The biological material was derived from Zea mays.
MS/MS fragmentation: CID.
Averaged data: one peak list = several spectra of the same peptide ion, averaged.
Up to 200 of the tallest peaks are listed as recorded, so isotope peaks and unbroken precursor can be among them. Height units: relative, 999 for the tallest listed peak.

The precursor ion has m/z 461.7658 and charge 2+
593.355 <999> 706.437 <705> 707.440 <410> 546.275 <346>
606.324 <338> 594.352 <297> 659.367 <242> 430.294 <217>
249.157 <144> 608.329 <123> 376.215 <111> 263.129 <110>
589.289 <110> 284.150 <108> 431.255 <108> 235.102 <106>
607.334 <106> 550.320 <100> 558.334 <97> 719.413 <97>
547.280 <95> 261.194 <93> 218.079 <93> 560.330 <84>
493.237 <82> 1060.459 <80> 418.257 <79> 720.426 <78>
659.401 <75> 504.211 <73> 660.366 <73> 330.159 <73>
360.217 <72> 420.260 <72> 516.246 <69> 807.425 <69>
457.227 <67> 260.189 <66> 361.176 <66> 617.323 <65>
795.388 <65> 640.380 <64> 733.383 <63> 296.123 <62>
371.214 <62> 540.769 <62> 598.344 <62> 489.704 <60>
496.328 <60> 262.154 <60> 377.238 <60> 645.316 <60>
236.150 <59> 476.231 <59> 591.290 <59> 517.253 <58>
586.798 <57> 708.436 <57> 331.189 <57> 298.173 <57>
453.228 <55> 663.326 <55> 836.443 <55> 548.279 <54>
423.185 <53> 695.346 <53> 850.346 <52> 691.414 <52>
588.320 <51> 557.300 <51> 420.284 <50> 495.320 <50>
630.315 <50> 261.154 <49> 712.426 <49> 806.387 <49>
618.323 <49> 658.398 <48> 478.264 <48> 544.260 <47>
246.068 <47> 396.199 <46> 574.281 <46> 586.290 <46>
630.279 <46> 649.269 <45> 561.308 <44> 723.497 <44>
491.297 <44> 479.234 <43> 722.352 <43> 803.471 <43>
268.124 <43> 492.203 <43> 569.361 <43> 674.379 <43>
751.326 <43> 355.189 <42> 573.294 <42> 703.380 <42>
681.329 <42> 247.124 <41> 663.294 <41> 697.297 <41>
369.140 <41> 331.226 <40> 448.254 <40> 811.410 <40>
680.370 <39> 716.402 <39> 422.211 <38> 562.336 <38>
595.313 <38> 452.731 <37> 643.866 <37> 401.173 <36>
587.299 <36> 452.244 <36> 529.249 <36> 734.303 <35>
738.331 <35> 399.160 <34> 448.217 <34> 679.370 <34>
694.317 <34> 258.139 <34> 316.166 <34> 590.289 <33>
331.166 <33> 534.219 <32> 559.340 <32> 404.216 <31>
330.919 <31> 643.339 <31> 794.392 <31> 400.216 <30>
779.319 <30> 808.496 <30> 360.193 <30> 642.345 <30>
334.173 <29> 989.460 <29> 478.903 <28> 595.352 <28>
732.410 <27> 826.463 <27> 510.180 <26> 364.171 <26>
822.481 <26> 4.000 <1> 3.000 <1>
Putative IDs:
* DTLYVAIK | 99%
Monoisotopic mass: 921.5171 Da | Bonds covered: 5 of 7 | Stretches of unproven order: D1-T2, I7-K8
Annotated peaks: 260.19 = y2; 331.23 = y3; 430.29 = y4; 593.36 = y5; 706.44 = y6; 330.16 = b3; 663.33 = b6; 574.28 = b5-H2O; 645.32 = b6-H2O; 334.17 = YVA internal; 376.22 = LYV internal; 331.17 = b3+i; 594.35 = y5+i; 595.35 = y5+2i; 707.44 = y6+i; 708.44 = y6+2i